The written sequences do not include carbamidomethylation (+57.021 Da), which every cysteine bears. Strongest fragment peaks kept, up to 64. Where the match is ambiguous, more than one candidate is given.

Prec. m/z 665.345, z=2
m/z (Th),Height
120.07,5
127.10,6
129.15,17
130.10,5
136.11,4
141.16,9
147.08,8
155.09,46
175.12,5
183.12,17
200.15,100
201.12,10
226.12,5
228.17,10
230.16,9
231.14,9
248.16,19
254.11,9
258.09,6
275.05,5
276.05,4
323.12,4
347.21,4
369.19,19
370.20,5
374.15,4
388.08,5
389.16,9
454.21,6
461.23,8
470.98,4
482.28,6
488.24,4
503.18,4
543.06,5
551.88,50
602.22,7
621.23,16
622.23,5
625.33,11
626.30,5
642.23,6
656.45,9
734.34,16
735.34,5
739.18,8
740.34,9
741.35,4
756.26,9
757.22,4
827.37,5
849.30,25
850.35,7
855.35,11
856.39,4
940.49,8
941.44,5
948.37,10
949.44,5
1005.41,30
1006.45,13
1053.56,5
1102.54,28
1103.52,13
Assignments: 147.08 (y1), 248.16 (y2), 347.21 (y3), 461.23 (y4), 621.23 (y5), 734.34 (y6), 849.30 (y7), 948.37 (y8), 1005.41 (y9), 503.18 (y9++), 1102.54 (y10), 551.88 (y10++), 228.17 (b2), 230.16 (y2-H2O), 200.15 (a2), 656.45 (precursor-H2O++), 622.23 (y5 isotope), 735.34 (y6 isotope), 850.35 (y7 isotope), 949.44 (y8 isotope), 1006.45 (y9 isotope), 1103.52 (y10 isotope)
Top hit: NIPGVDLCNVTK [secure, 99%]
Explained intensity: 54%
Precursor neutral mass: 1328.675 Da
Order not fixed by the main ion series: N1-I2

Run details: The sample comes from Plasmodium berghei anka. Sample conditions: strain: ANKA. The fragment scans are low resolution (about ±0.5 m/z).